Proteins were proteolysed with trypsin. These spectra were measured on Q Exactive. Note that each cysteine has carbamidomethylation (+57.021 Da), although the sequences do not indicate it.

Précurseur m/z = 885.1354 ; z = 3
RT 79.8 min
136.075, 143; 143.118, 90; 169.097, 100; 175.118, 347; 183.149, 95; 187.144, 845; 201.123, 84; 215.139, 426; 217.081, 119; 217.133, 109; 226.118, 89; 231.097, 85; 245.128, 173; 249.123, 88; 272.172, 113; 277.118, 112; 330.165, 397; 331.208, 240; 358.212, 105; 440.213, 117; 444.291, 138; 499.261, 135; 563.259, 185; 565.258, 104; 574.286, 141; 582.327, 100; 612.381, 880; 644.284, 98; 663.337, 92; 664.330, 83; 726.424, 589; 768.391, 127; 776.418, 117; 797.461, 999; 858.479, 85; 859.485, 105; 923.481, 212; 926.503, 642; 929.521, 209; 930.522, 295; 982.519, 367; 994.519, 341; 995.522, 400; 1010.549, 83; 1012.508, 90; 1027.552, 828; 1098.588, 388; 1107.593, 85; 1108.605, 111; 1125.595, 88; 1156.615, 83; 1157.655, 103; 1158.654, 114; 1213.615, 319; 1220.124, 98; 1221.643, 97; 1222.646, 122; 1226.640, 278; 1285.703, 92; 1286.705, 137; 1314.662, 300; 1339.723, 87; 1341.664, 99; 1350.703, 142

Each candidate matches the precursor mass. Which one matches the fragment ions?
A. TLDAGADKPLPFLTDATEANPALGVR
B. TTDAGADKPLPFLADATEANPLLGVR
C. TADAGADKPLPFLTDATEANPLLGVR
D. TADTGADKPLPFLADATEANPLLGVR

A, namely TLDAGADKPLPFLTDATEANPALGVR.

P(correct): 0.99
Assignments: y1 175.12, y3 331.21, y4 444.29, y6 612.38, y7 726.42, y8 797.46, y9 926.50, y10 1027.55, y11 1098.59, y12 1213.62, y13 1314.66, y24++ 1220.12, b2 215.14, b3 330.17, b7 644.28, b10 982.52, b12 1226.64, b13 1339.72, b5-H2O 440.21, b20-H2O++ 1012.51, a2 187.14, internal PA 169.10, internal TD 217.08, internal PF-CO 217.13, internal TE 231.10, internal PF 245.13, internal LPF 358.21, internal PFLTD 574.29